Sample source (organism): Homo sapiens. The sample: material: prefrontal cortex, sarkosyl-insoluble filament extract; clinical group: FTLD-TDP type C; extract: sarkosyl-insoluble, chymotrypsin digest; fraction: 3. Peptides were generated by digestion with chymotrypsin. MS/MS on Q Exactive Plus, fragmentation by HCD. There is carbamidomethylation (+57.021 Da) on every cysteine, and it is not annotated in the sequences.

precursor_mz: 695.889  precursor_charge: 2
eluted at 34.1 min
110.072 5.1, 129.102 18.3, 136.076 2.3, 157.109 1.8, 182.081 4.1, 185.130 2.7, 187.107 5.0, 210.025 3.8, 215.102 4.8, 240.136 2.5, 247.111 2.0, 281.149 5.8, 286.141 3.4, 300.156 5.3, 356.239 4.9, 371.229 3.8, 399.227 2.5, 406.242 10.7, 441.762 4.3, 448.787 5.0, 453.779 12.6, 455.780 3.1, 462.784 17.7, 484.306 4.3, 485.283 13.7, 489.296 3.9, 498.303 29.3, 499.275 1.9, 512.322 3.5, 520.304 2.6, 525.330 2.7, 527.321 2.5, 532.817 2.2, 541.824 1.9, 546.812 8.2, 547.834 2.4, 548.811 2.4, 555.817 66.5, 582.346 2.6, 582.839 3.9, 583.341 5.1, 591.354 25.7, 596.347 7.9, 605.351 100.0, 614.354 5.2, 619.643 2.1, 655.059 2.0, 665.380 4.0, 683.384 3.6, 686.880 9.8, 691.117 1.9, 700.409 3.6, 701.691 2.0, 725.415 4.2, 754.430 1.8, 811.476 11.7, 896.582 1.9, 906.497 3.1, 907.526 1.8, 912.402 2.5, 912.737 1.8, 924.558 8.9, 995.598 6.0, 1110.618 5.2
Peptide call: RAKEPTKLADVY
Assignment confidence: 99%
Other contenders: none in contention
Molecular formula: C62H103N17O19; Calculated monoisotopic mass: 1389.7616 Da; Matched intensity: 71%; Bonds covered: 8 of 11; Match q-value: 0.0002; Protein: Glial fibrillary acidic protein (GFAP, P14136); Measured neutral mass: 1389.763 Da; Residues the ladder does not order: R1-K3, P5-T6
Identified fragments:
182.081,y(1)
281.149,y(2)
906.497,y(8)
356.239,b(3)
485.283,b(4)
683.384,b(6)
811.476,b(7)
406.242,b(7)++
924.558,b(8)
462.784,b(8)++
995.598,b(9)
498.303,b(9)++
1110.618,b(10)
555.817,b(10)++
605.351,b(11)++
907.526,b(8)-NH3
453.779,b(8)-H2O++
489.296,b(9)-H2O++
546.812,b(10)-H2O++
596.347,b(11)-H2O++
686.880,precursor-H2O++
185.130,int. LA
187.107,int. DV-CO
215.102,int. DV
286.141,int. ADV
300.156,int. LAD
136.076,imm(Y)